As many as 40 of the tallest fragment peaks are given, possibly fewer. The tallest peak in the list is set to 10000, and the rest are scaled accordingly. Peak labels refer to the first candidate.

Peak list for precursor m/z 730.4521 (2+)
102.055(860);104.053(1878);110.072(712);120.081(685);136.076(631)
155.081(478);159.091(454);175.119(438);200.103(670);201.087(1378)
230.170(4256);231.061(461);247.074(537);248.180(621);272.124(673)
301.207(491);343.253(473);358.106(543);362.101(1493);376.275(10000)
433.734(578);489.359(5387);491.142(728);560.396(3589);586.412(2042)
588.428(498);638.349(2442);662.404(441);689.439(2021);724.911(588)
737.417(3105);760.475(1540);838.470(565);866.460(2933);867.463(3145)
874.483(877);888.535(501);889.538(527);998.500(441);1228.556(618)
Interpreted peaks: 376.275 (y1) | 489.359 (y2) | 586.412 (y3) | 343.253 (b1) | 662.404 (b4) | 874.483 (b6) | 120.081 (imm F) | 230.170 (tag ion)
Proposed sequence: [+229.1629]-LATFPDPLK[+229.1629], very high
PTMs: a TMT 6/10/11-plex tag on the N-terminus and a TMT 6/10/11-plex tag on K9 | Monoisotopic mass: 1458.8852 Da | Bonds covered: 5 of 8 | Protein's organism: Oceanidesulfovibrio marinus | Precursor neutral mass: 1458.890 Da | Residues the ladder does not order: A2-F4, P5-D6
Another precursor seems to contribute: [+229.1629]-GFGFVEMDDAGAAEAIK[+229.1629], charge 3, m/z 729.38; its peaks: 560.396 (y3) | 638.349 (b4) | 689.439 (y4) | 737.417 (b5) | 760.475 (y5) | 866.460 (b6) | 888.535 (y7)

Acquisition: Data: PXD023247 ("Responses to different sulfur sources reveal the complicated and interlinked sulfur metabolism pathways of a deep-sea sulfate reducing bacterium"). Sample source (organism): Oceanidesulfovibrio marinus. Sample conditions: run type: fraction series; strain: CS1; material: cells. The peptides result from digestion with trypsin. MS/MS on Q Exactive Plus, fragmentation by HCD.